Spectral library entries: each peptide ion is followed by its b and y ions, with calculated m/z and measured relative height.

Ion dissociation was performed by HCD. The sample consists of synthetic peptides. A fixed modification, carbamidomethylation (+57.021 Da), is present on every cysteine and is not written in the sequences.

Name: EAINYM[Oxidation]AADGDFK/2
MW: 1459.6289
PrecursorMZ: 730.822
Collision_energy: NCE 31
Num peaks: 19
147.113 22 y1+
201.087 11 b2+
294.181 77 y2+
314.171 35 b3+
409.208 9 y3+
428.214 17 b4+
435.687 4 y8++
466.230 54 y4+
517.218 26 y9++
574.240 19 y10++
581.257 46 y5+
591.277 11 b5+
652.294 52 y6+
723.331 100 y7+
738.313 3 b6+
809.350 3 b7+
870.366 74 y8+
1033.430 48 y9+
1147.472 35 y10+

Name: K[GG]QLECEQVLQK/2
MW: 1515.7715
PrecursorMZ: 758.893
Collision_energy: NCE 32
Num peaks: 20
147.113 19 y1+
275.171 27 y2+
371.204 33 b2+
388.255 50 y3+
484.288 28 b3+
487.324 24 y4+
515.735 7 b7++
565.269 7 b8++
613.330 11 b4+
615.382 13 y5+
744.425 8 y6+
773.361 14 b5+
902.404 8 b6+
904.456 32 y7+
1030.462 20 b7+
1033.498 51 y8+
1129.531 27 b8+
1146.582 100 y9+
1242.615 11 b9+
1274.641 18 y10+

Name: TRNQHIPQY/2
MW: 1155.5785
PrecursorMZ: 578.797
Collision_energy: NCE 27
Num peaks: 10
310.140 4 y2+
319.162 4 b5++
375.704 6 b6++
407.193 87 y3+
424.230 5 b7++
488.260 18 b8++
500.258 2 b4+
520.277 4 y4+
637.316 14 b5+
750.401 100 b6+

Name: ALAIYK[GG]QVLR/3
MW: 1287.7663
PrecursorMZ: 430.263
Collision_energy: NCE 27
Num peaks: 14
175.119 19 y1+
185.128 65 b2+
256.166 18 b3+
288.203 22 y2+
369.250 2 b4+
379.238 12 y5++
387.271 23 y3+
460.769 100 y6++
515.330 55 y4+
517.311 26 y7++
552.830 33 y8++
757.468 43 y5+
920.531 78 y6+
1033.615 4 y7+

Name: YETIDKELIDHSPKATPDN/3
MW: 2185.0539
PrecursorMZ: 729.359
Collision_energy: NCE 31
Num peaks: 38
133.061 28 y1+
248.088 11 y2+
293.113 80 b2+
345.140 100 y3+
394.161 29 b3+
446.188 14 y4+
483.736 15 y9++
507.245 2 b4+
517.225 1 y5+
541.249 5 y10++
597.791 3 y11++
610.806 1 b10++
622.272 3 b5+
645.320 3 y6+
654.333 3 y12++
679.335 13 b11++
718.854 2 y13++
722.851 9 b12++
742.373 27 y7+
750.367 1 b6+
782.902 6 y14++
829.405 15 y8+
835.425 3 b14++
840.415 13 y15++
870.944 2 b15++
879.409 6 b7+
896.957 7 y16++
921.468 13 b16++
947.481 22 y17++
966.464 6 y9+
992.494 5 b8+
1012.003 4 y18++
1027.507 5 b18++
1081.491 5 y10+
1105.578 3 b9+
1194.575 2 y11+
1220.604 9 b10+
1444.695 1 b12+

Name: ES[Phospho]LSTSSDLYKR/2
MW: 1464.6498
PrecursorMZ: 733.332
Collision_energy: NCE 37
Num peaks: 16
175.119 36 y1+
297.048 4 b2+
303.214 14 y2+
391.214 3 y6++
434.730 9 y7++
466.277 20 y3+
485.254 11 y8++
528.770 14 y9++
579.361 50 y4+
585.312 1 y10++
694.388 25 y5+
781.420 57 y6+
868.452 100 y7+
969.500 69 y8+
1056.532 94 y9+
1169.616 5 y10+

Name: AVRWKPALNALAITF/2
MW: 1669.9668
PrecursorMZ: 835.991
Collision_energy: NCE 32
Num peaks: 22
166.086 11 y1+
171.113 4 b2+
267.134 46 y2+
327.214 20 b3+
451.255 3 y4+
461.785 10 b8++
513.293 10 b4+
518.806 14 b9++
554.325 64 b10++
579.848 3 y11++
610.867 65 b11++
641.388 48 b5+
646.385 100 b12++
702.927 19 b13++
753.451 6 b14++
809.478 15 b7+
922.562 25 b8+
1036.605 13 b9+
1107.642 12 b10+
1220.726 14 b11+
1291.763 28 b12+
1404.847 12 b13+

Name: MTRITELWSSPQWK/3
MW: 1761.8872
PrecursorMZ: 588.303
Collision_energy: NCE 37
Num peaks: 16
147.113 7 y1+
233.095 1 b2+
279.655 6 y4++
333.192 30 y2+
366.689 1 b6++
389.197 6 b3+
461.251 4 y3+
502.281 3 b4+
516.269 2 y8++
558.303 34 y4+
603.328 6 b5+
645.336 13 y5+
732.371 100 b6+
845.455 31 b7+
918.447 9 y7+
1031.534 3 b8+

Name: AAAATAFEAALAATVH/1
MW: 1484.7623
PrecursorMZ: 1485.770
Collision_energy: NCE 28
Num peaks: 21
156.077 14 y1+
255.145 7 y2+
356.193 11 y3+
386.203 6 b5+
427.230 21 y4+
457.241 18 b6+
498.267 38 y5+
604.309 11 b7+
611.351 31 y6+
682.388 27 y7+
733.352 46 b8+
753.425 23 y8+
804.389 58 b9+
875.426 100 b10+
882.468 14 y9+
988.510 91 b11+
1029.536 11 y10+
1059.547 69 b12+
1130.584 33 b13+
1201.621 6 y12+
1231.632 11 b14+

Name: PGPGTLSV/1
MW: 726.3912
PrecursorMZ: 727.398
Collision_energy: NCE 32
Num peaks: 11
155.081 20 b2+
205.118 4 y2+
252.134 4 b3+
309.156 40 b4+
318.202 2 y3+
410.203 25 b5+
419.250 2 y4+
523.287 33 b6+
573.324 100 y6+
610.320 20 b7+
630.346 31 y7+